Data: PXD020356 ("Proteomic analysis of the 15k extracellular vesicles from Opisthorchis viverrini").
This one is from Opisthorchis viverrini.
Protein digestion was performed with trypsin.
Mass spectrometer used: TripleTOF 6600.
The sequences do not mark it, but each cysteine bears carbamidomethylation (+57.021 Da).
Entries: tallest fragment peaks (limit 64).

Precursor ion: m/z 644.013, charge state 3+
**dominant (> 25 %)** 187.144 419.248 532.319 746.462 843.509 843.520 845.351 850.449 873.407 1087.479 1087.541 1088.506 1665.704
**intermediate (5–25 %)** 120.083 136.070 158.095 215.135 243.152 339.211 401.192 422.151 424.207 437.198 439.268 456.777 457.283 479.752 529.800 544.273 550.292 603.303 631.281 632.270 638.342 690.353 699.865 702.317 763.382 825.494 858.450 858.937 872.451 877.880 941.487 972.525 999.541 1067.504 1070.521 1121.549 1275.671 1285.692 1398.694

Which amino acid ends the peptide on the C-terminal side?
Arginine (R)

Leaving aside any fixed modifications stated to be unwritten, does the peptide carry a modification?
Nope.

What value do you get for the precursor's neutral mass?
By the relation M = (m/z − 1.00728) × 3, M is 1929.017 Da.

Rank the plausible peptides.
TLNKPTSSEEPTIIFPR
Posterior probability: 99%

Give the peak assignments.
imm. F	120.083
y1-NH3	158.095
a2	187.144
y3	419.248
b4-H2O	439.268
b4	457.283
b9++	479.752
y4	532.319
b10++	544.273
y11++	638.342
b13++	699.865
y6	746.462
y7-H2O	825.494
y7	843.509
y15++	858.450
b10-NH3	1070.521
b10	1087.541
y11	1275.671

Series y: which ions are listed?
y3, y4, y6, y7, y11 and y15.